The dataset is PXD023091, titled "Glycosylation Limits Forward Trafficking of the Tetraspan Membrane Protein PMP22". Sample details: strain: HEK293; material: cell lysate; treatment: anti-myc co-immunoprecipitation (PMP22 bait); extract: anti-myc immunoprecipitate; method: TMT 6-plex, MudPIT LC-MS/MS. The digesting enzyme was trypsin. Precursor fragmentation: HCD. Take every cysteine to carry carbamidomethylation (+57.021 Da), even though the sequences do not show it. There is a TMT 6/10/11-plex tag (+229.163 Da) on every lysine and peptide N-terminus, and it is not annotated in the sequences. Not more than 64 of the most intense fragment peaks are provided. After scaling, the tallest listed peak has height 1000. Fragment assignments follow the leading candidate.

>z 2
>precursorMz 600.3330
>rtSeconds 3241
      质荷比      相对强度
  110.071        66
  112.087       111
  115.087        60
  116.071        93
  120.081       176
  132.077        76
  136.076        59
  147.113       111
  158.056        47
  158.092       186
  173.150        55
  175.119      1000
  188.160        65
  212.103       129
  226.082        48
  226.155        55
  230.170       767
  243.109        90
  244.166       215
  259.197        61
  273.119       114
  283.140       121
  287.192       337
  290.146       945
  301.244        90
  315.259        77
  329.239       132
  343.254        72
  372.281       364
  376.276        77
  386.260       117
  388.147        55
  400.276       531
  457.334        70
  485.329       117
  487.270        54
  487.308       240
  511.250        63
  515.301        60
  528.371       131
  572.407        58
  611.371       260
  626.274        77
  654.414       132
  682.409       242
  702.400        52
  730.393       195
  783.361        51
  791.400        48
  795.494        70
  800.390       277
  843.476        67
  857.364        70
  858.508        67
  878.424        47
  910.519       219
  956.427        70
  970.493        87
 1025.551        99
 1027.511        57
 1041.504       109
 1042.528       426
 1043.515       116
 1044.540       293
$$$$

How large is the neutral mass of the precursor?
By the relation M = (m/z − 1.00728) × 2, M is 1198.651 Da.

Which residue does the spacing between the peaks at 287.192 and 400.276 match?
The spacing of 113.084 matches leucine or isoleucine (L/I), whose residue mass is 113.084.

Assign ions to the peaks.
y1 +R = 175.119, y2 +D = 290.146, y7 = 800.390, b1 +G = 287.192, b2 +L = 400.276, b4 +PN = 611.371, b5 +A = 682.409, b6 +L = 795.494, b7 +D = 910.519, b8 +D = 1025.551, y1-NH3 = 158.092, y2-NH3 = 273.119, y3-NH3 = 388.147, y7-NH3 = 783.361, a1 = 259.197, a2 = 372.281, a5 = 654.414, int(PN) = 212.103, int(PNA) = 283.140, int(PNALD) = 511.250, int(PNALDD) = 626.274, immonium R-NH3 = 112.087, tag ion = 230.170

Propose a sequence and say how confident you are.
1. GLPNALDDR, confident

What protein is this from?
M-phase phosphoprotein 9 (MPHOSPH9, Q99550), residues 463 to 471.

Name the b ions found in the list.
b1, b2, b4, b5, b6, b7 and b8.

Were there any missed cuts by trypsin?
Zero.

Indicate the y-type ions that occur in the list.
y1, y2 and y7.